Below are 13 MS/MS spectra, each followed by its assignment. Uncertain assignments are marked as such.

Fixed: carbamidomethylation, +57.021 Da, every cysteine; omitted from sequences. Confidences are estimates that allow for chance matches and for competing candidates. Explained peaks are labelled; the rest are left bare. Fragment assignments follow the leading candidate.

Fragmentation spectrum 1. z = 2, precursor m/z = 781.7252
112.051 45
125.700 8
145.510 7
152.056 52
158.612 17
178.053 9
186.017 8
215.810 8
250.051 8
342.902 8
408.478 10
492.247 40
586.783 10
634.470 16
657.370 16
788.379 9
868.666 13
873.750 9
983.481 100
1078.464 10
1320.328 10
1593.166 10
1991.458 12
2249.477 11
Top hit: unassigned

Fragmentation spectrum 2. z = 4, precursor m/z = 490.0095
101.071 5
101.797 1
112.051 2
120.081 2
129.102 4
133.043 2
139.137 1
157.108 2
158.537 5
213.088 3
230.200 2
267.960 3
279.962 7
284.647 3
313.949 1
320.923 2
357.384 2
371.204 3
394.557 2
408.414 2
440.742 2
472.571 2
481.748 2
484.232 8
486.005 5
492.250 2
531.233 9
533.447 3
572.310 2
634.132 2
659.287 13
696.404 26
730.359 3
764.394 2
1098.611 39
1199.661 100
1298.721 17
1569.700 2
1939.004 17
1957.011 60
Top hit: unassigned

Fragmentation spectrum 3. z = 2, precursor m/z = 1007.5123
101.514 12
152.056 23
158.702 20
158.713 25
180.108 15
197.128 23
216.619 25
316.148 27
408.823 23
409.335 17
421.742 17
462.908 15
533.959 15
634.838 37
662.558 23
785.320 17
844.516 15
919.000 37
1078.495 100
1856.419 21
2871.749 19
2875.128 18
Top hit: no peptide assigned

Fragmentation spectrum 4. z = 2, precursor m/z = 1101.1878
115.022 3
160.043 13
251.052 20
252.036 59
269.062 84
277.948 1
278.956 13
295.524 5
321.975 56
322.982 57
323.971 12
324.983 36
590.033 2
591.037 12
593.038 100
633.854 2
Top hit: no peptide assigned

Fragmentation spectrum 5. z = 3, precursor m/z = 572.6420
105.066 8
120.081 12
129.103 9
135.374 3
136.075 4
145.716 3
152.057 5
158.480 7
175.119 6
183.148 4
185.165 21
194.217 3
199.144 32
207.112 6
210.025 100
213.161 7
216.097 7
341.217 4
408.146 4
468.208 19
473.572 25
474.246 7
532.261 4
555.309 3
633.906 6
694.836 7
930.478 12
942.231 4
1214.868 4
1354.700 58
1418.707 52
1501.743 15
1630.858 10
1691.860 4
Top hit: no peptide assigned

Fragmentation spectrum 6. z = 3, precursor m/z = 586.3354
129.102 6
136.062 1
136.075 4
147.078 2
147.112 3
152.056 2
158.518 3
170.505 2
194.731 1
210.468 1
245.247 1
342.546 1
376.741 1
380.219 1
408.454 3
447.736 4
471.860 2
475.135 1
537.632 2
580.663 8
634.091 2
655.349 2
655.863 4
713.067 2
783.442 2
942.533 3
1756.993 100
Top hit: no reliable match

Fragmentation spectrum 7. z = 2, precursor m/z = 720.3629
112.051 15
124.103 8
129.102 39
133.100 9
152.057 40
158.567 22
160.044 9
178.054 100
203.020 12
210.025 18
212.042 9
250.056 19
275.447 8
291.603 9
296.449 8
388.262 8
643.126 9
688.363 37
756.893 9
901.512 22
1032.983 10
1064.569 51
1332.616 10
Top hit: no peptide assigned

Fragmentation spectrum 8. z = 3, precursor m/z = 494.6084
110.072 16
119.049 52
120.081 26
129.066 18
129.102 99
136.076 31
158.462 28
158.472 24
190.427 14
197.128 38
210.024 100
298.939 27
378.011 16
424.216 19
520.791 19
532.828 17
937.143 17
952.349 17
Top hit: no reliable match

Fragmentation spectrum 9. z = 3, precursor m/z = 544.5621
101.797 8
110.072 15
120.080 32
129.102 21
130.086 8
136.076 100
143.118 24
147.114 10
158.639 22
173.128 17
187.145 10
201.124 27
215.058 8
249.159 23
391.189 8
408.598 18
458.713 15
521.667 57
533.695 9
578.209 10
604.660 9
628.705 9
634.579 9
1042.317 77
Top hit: unidentified

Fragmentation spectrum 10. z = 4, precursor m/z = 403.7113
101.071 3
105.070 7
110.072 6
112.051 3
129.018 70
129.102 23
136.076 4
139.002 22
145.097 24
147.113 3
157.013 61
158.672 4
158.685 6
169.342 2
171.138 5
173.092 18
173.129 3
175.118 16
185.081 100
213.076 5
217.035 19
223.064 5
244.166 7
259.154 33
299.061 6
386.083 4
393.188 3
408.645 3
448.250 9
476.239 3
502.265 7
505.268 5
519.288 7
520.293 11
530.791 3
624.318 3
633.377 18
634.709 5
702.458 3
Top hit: no reliable match

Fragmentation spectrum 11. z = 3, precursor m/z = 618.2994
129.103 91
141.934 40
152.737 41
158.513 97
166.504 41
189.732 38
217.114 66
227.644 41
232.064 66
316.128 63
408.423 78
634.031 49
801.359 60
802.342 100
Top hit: none found

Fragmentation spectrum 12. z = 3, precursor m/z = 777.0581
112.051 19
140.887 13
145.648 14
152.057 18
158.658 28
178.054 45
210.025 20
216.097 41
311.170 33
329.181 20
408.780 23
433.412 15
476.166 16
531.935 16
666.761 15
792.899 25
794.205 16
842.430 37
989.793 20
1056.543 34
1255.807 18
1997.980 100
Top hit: unknown

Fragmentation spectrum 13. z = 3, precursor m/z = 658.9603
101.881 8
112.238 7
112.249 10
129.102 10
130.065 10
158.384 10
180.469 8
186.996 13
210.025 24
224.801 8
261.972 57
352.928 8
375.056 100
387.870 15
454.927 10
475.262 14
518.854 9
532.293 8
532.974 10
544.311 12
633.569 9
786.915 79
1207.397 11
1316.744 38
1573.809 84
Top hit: no peptide assigned

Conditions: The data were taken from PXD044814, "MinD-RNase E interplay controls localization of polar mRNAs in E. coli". The sample was taken from Escherichia coli. The study asks which proteins localize E. coli mRNAs to the cell poles. Polar transcripts tagged with MS2 binding sites, or an untagged binding-site control, were expressed in a minicell-producing strain. Proteins bound to MS2-GFP were pulled down from purified minicells with anti-GFP and identified by LC-MS/MS. Peptides were generated by digestion with trypsin. Mass spectrometer used: Q Exactive Plus. Processing: isotope clusters collapsed and converted to charge 1; other peaks left as measured.